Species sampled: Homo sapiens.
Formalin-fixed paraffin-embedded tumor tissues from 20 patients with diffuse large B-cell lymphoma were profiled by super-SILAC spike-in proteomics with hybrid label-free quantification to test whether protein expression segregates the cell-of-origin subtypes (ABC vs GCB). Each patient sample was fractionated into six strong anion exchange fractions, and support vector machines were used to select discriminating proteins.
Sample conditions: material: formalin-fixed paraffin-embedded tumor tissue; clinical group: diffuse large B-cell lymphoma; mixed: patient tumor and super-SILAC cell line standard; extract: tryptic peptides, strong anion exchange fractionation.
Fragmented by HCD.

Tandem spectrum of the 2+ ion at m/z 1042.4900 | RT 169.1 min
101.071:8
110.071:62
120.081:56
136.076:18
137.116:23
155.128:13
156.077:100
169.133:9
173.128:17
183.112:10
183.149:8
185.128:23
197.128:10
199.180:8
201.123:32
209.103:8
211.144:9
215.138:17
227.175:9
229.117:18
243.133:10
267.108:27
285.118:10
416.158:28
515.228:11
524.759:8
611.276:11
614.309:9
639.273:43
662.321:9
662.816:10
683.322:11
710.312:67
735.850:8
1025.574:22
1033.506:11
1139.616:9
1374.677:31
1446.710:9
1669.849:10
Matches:
1. SLDADHAPLQQFFVVMEH, probable, 90%
Molecular formula: C94H138N24O28S
Cleavages seen: 10 of 17
Protein match: RUN and FYVE domain-containing protein 1 (RUFY1, Q96T51)
Position in protein: 137-154
Organism: Homo sapiens
Precursor neutral mass: 2082.965 Da
Residues whose order the peaks leave open: S1-L2, D3-H6, P8-Q10, Q11-F12
Explained peaks: 156.077 = y1 | 285.118 = y2 | 416.158 = y3 | 515.228 = y4 | 1374.677 = y11 | 201.123 = b2 | 639.273 = b6 | 710.312 = b7 | 524.759 = b10 2+ | 662.321 = b12 2+ | 735.850 = b13 2+ | 267.108 = y2-H2O | 183.112 = b2-H2O | 173.128 = a2 | 611.276 = a6 | 1033.506 = p-H2O 2+ | 183.149 = int PL-CO | 209.103 = int HA | 211.144 = int PL | 229.117 = int LD | 101.071 = immonium Q | 110.071 = immonium H | 120.081 = immonium F